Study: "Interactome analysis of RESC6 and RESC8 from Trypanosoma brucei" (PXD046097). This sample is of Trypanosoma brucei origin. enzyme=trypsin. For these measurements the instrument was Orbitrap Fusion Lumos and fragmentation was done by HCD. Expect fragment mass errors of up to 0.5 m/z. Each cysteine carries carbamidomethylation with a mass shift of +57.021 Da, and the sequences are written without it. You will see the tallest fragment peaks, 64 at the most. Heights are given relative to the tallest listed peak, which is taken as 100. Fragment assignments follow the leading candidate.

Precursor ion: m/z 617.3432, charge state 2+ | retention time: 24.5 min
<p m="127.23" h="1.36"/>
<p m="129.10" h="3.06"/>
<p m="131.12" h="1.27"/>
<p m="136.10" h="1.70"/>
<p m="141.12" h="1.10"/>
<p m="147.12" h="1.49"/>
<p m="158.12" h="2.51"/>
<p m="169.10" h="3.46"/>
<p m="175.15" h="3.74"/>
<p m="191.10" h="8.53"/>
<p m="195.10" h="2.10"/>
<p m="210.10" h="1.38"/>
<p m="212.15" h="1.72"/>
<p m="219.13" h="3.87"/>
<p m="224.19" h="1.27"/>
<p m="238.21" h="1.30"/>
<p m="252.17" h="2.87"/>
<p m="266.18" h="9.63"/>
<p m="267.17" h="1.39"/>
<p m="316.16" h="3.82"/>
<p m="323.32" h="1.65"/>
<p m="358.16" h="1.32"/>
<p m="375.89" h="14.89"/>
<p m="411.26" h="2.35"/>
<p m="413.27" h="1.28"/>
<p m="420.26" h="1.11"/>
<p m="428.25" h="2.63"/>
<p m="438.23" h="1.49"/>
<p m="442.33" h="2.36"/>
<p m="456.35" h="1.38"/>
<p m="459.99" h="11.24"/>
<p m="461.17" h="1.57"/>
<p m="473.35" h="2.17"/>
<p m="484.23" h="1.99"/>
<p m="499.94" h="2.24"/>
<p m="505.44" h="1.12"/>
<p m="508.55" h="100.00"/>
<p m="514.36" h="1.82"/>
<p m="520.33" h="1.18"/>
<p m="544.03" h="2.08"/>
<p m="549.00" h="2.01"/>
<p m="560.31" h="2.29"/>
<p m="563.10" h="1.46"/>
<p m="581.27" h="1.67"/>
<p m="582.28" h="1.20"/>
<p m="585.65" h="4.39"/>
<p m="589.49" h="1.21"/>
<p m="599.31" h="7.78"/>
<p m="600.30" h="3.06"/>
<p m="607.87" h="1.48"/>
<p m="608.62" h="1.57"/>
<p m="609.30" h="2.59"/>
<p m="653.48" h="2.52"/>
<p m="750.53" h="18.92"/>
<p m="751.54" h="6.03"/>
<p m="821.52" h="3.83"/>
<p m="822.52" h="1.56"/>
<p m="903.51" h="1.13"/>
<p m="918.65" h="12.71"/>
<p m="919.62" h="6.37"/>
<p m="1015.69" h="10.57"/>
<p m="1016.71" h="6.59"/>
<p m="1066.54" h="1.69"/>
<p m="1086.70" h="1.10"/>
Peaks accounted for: 175.15: y1+, 428.25: y4+, 653.48: y6+, 750.53: y7+, 375.89: y7++, 821.52: y8+, 918.65: y9+, 459.99: y9++, 1015.69: y10+, 508.55: y10++, 544.03: y11++, 219.13: b2+, 316.16: b3+, 158.12: y1-NH3+, 191.10: a2+, 751.54: y7+ 13C, 822.52: y8+ 13C, 919.62: y9+ 13C, 1016.71: y10+ 13C
Candidates, best first:
1. M[+15.9949]APPAPPKPVGR (very high, 99%)
Modified residues: oxidation on M1
Monoisotopic mass: 1232.6700 Da
Precursor mass error: +1.5 ppm
Backbone bonds with an ion: 8 of 11
Precursor neutral mass: 1232.672 Da
Residues the ladder does not order: P7-K8, P9-G11